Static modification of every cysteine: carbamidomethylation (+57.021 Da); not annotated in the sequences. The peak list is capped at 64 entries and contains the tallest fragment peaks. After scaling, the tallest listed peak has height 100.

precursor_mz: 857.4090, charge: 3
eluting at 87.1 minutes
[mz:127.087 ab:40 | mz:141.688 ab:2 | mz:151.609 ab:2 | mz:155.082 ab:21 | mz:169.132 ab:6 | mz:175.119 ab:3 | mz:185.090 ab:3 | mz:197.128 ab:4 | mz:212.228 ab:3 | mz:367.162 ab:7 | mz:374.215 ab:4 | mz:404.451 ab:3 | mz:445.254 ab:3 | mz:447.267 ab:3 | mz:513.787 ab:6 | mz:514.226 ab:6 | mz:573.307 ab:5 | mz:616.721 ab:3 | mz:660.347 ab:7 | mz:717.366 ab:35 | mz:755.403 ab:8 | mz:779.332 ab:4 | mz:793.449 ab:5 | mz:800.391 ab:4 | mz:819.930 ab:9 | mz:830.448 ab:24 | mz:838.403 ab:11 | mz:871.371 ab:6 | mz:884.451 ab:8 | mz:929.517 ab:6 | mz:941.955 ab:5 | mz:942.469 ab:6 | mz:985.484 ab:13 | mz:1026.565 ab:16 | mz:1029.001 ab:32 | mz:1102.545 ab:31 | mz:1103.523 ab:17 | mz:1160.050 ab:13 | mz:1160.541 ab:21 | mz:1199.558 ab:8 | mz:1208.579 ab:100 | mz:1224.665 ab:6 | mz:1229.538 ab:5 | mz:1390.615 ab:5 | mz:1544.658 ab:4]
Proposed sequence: GPPDFSSDEEREPTPVLGSGAAAAGR 0.99
Modifications: none
Monoisotopic mass: 2569.2045 Da
Precursor error: +0.3 ppm
Explained intensity: 83%
Backbone bonds with an ion: 20 of 25
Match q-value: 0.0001
Protein match: Lamina-associated polypeptide 2, isoform alpha (TMPO, P42166)
Residues: 61-86
Protein's organism: Homo sapiens
Order not fixed by the main ion series: R11-E12, P13-T14, G20-A21, A23-G25
Annotated peaks: a2 127.09, b2 155.08, internal-PV-28 169.13, y1 175.12, internal-PV 197.13, b4 367.16, y4 374.22, y5 445.25, y12^2 513.79, b5 514.23, y7 573.31, y8 660.35, y9 717.37, y16^2 755.40, y17^2 819.93, y10 830.45, y25^3 838.40, y18^2 884.45, y11 929.52, y19^2 941.96, y20^2 985.48, y12 1026.57, y21^2 1029.00, y22^2 1102.55, y23^2 1160.05, y24-18^2 1199.56, y24^2 1208.58, y14 1224.67, b14 1544.66

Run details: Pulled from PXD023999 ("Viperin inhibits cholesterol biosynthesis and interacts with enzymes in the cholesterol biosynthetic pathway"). The sample was prepared from Homo sapiens. Conditions of this sample: strain: HEK293T; material: cells; genotype: 3x-FLAG-viperin overexpression; treatment: anti-FLAG pull-down; extract: anti-FLAG immunoprecipitation. The digestion used trypsin. Spectra were acquired by HCD fragmentation; the instrument was Orbitrap Fusion.